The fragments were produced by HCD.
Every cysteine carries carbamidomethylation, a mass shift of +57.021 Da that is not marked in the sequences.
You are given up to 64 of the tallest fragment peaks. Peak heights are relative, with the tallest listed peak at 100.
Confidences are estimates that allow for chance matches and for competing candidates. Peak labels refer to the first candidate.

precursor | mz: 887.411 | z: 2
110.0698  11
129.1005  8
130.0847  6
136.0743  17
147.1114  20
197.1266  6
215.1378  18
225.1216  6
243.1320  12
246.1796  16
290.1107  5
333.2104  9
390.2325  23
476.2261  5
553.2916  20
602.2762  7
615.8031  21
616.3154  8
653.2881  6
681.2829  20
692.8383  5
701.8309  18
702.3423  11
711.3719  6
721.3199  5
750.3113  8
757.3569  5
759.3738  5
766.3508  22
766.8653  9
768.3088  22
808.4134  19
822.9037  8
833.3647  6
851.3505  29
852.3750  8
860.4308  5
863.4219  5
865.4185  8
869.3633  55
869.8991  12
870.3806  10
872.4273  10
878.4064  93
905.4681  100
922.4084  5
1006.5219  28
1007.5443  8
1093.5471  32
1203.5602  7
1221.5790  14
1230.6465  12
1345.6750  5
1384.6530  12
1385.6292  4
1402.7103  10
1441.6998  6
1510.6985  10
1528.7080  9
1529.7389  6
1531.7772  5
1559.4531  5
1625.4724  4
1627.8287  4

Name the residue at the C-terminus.
K (lysine).

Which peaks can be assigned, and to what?
147.1114 (y1 +K) | 246.1796 (y2 +V) | 333.2104 (y3 +S) | 390.2325 (y4 +G) | 553.2916 (y5 +Y) | 711.3719 (y7 +SA) | 808.4134 (y8 +P) | 905.4681 (y9 +P) | 1006.5219 (y10 +T) | 1093.5471 (y11 +S) | 615.8031 (y12++ +H) | 701.8309 (y14++ +GD) | 766.3508 (y15++ +E) | 822.9037 (y16++ +L) | 243.1320 (b2 +(ac)-SL) | 681.2829 (b6) | 768.3088 (b7 +S) | 869.3633 (b8 +T) | 721.3199 (b14++) | 129.1005 (y1-H2O) | 130.0847 (y1-NH3) | 1384.6530 (y14-H2O) | 1385.6292 (y14-NH3) | 692.8383 (y14-H2O++) | 757.3569 (y15-H2O++) | 225.1216 (b2-H2O) | 750.3113 (b7-H2O) | 851.3505 (b8-H2O) | 602.2762 (b12-H2O++) | 215.1378 (a2) | 653.2881 (a6) | 878.4064 (precursor-H2O++) | 110.0698 (imm(H)) | 136.0743 (imm(Y))

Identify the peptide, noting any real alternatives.
(ac)-SLEGDHSTPPSAYGSVK [0.99]

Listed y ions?
y1, y2, y3, y4, y5, y7, y8, y9, y10, y11, y12, y14, y15 and y16.

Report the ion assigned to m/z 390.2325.
That's y4 at m/z 390.2325, in other words the last 4 residues (GSVK), charge 1+.

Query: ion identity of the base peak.
m/z 905.4681, ion y9, the last 9 residues (PPSAYGSVK), charge 1+.

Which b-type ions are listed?
b2, b6, b7, b8 and b14.